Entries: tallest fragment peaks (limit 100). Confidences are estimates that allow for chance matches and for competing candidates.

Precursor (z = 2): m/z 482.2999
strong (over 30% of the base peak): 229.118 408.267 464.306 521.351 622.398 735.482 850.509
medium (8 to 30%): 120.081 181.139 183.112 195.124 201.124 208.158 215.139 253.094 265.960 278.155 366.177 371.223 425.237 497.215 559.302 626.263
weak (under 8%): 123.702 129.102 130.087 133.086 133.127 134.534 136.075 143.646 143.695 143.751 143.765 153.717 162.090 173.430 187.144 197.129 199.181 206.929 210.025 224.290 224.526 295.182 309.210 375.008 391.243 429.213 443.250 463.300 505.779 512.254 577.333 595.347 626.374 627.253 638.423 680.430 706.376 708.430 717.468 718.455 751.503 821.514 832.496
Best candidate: IDLTLLNR(+6) [high]
Mods: a heavy SILAC label on R8; Formula: C36[13C]6H76N12O13; Precursor mass error: -0.4 ppm; Explained intensity: 54%; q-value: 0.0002; Protein match: Pre-mRNA-processing-splicing factor 8 (PRPF8, Q6P2Q9); Organism: Homo sapiens; Order taken from the database: none
Fragment ions:
  181.14 y1
  187.14 internal LT-CO
  197.13 internal LT-H2O
  201.12 a2
  215.14 internal LT
  229.12 b2
  278.16 y2-NH3
  295.18 y2
  391.24 y3-NH3
  408.27 y3
  425.24 b4-H2O
  443.25 b4
  521.35 y4
  622.40 y5
  717.47 y6-H2O
  718.46 y6-NH3
  735.48 y6
  832.50 y7-H2O
  850.51 y7

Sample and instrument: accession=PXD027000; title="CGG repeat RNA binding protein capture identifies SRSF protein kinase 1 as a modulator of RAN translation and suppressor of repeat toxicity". Sampled organism(s): Homo sapiens. Recorded for this sample: strain: HEK293T; material: cells; extract: FLAG pull-down of PP7-tagged RNA. Digestion: trypsin. The peptide ions were fragmented by HCD; the mass spectrometer was Orbitrap Fusion.